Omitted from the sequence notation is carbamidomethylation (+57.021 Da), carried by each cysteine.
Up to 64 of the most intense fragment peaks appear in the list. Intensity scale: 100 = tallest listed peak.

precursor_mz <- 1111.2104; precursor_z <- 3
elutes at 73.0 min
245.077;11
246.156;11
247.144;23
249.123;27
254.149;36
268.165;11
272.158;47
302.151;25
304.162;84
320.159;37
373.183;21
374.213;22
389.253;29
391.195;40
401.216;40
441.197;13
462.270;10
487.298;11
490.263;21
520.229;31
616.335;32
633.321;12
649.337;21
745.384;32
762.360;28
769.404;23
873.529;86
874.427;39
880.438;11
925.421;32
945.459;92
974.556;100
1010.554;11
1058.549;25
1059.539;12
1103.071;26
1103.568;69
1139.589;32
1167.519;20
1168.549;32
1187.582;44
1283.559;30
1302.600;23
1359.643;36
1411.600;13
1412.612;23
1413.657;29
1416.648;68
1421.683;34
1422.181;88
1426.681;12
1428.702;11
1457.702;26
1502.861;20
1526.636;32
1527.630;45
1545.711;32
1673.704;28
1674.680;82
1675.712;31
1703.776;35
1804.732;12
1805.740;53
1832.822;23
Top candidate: AVTFAPVEDSLKQLESAEGGDEIAEEELQAR
Probability correct: 99%
Mods: none; Chemical formula: C142H227N37O55; Calculated monoisotopic mass: 3330.6103 Da; Bonds covered: 17 of 30; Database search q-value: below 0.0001; Order not fixed by the main ion series: A1-T3, F4-A5, P6-L14, S16-A17, A30-R31
Assigned peaks:
245.077;11 <?>
246.156;11 <y2>
247.144;23 <?>
249.123;27 <?>
254.149;36 <b3-H2O>
268.165;11 <internal-APV>
272.158;47 <b3>
302.151;25 <internal-TFA-H2O>
304.162;84 <?>
320.159;37 <internal-TFA>
373.183;21 <?>
374.213;22 <y3>
389.253;29 <?>
391.195;40 <?>
401.216;40 <b4-H2O>
441.197;13 <internal-PVED>
462.270;10 <a5>
487.298;11 <y4>
490.263;21 <b5>
520.229;31 <?>
616.335;32 <y5>
633.321;12 <?>
649.337;21 <?>
745.384;32 <y6>
762.360;28 <?>
769.404;23 <?>
873.529;86 <?>
874.427;39 <y7>
880.438;11 <?>
925.421;32 <?>
945.459;92 <y8>
974.556;100 <?>
1010.554;11 <?>
1058.549;25 <y9>
1059.539;12 <?>
1103.071;26 <?>
1103.568;69 <?>
1139.589;32 <?>
1167.519;20 <?>
1168.549;32 <?>
1187.582;44 <y10>
1283.559;30 <?>
1302.600;23 <y11>
1359.643;36 <y12>
1411.600;13 <?>
1412.612;23 <?>
1413.657;29 <?>
1416.648;68 <y13>
1421.683;34 <y26++>
1422.181;88 <y26++ M+1>
1426.681;12 <?>
1428.702;11 <?>
1457.702;26 <?>
1502.861;20 <?>
1526.636;32 <?>
1527.630;45 <?>
1545.711;32 <y14>
1673.704;28 <?>
1674.680;82 <?>
1675.712;31 <?>
1703.776;35 <y16>
1804.732;12 <?>
1805.740;53 <?>
1832.822;23 <y17>

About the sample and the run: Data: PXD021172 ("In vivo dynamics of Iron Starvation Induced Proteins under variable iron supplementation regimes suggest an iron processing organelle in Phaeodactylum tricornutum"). The sample was prepared from Phaeodactylum tricornutum. Enzyme: trypsin. The mass spectrometer used for acquisition was Q Exactive Plus.